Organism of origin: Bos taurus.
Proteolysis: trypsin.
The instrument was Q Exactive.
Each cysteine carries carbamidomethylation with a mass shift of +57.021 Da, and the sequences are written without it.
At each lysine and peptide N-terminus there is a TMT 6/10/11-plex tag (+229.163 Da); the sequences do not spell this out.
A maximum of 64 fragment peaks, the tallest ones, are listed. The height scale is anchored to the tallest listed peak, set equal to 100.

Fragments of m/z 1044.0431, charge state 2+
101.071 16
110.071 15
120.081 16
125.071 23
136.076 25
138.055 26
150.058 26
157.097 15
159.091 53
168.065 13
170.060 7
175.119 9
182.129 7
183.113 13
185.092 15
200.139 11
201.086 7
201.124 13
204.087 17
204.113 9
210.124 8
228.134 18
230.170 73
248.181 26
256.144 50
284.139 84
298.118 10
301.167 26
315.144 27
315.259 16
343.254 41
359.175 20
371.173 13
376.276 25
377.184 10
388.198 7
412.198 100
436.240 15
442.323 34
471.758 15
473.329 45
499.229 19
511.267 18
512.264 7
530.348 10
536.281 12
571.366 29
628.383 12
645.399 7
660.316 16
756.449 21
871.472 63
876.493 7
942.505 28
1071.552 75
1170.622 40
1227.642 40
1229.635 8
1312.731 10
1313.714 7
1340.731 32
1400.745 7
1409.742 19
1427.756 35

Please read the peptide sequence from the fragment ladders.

The precursor is at m/z 1044.0431, its charge is 2+, and its neutral mass is 2086.072 Da.

y fragments, read from the C-terminus, starting with one water and one proton (19.018):
y1 150.058: +131.040 = M
y3 377.184: +227.126 = a gap consistent with A + R, or L/I + N, or Q + V
y5 660.316: +283.132 = a gap consistent with P + W
Final y -> MH+: 1426.76 = a stretch that the mass alone does not identify

b series, reading in from the N-terminus, initial value a proton (1.007):
b1 343.254: +342.247 = L/I with the terminal +229.16
b2 442.323: +99.069 = V
b3 571.366: +129.043 = E
b4 628.383: +57.017 = G
b5 756.449: +128.066 = Q
b6 871.472: +115.023 = D
b7 942.505: +71.033 = A
b8 1071.552: +129.047 = E
b9 1170.622: +99.070 = V
b10 1227.642: +57.020 = G
b11 1340.731: +113.089 = L/I
b12 1427.756: +87.025 = S

What the steps support is LVEGQDAEVGLS(283.132 Da)(227.126 Da)M; they leave the rest open. Leu and Ile weigh the same, so both are written L.

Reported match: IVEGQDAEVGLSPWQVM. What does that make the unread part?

- PW: calculated 283.132, observed 283.132
- QV: calculated 227.127, observed 227.126
The whole peptide comes to 2086.061 Da, against 2086.072 measured.

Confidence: near certain
Assignments: Imm-Q at 101.071 | y1 at 150.058 | Imm-W at 159.091 | whole tag at 230.170 | a1 at 315.259 | b1 at 343.254 | y3-H2O at 359.175 | int(SPW) at 371.173 | y3 at 377.184 | int(PWQ) at 412.198 | b2 at 442.323 | int(SPWQ) at 499.229 | int(PWQV) at 511.267 | b3 at 571.366 | b4 at 628.383 | y5 at 660.316 | b5 at 756.449 | b6 at 871.472 | b7 at 942.505 | b8 at 1071.552 | b9 at 1170.622 | b10 at 1227.642 | a11 at 1312.731 | b11 at 1340.731 | b12-H2O at 1409.742 | b12 at 1427.756